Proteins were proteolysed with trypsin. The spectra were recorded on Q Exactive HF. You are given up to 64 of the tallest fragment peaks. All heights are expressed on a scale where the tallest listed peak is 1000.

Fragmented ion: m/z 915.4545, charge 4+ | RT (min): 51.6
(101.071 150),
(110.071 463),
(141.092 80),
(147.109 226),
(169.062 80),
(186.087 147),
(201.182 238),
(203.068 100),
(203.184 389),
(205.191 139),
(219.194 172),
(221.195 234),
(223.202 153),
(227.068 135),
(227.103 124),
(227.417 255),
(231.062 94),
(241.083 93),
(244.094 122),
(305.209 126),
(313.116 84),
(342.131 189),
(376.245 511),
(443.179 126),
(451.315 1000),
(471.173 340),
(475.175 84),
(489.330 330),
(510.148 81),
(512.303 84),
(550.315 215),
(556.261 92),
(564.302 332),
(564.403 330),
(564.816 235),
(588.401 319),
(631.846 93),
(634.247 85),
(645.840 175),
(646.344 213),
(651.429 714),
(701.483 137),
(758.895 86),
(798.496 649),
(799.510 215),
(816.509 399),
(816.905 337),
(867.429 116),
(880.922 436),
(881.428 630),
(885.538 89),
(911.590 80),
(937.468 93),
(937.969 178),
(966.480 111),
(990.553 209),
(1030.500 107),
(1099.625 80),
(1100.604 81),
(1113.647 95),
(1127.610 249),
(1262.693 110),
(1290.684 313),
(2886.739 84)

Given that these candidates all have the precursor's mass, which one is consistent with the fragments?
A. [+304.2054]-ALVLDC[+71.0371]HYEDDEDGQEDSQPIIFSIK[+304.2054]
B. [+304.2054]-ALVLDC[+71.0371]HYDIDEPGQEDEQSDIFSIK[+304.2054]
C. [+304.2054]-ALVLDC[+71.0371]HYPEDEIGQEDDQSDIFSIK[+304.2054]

Candidate C: [+304.2054]-ALVLDC[+71.0371]HYPEDEIGQEDDQSDIFSIK[+304.2054]. Matching b and y ions: 15 for A, 16 for B and 19 for C.

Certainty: highly likely, 90%
Fragment annotation:
ion	m/z
y1 +K[+304.2054]	451.315
y2 +I	564.403
y3 +S	651.429
y4 +F	798.496
y5 +I	911.590
y7 +SD	1113.647
b1 +[+304.2054]-A	376.245
b2 +L	489.330
b3 +V	588.401
b4 +L	701.483
b5 +D	816.509
b6 +C[+71.0371]	990.553
b7 +H	1127.610
b7(2+)	564.302
b8 +Y	1290.684
b8(2+)	645.840
b10(2+) +PE	758.895
b12(2+) +DE	880.922
b13(2+) +I	937.468
internal-GQ	186.087
internal-PE	227.103
internal-DD	231.062
internal-DQ	244.094
internal-PEDE	471.173
internal-C[+71.0371]HY	475.175
imm(Q)	101.071
imm(H)	110.071
tag ion	305.209
b8(2+) iso1	646.344
b12(2+) iso1	881.428
b13(2+) iso1	937.969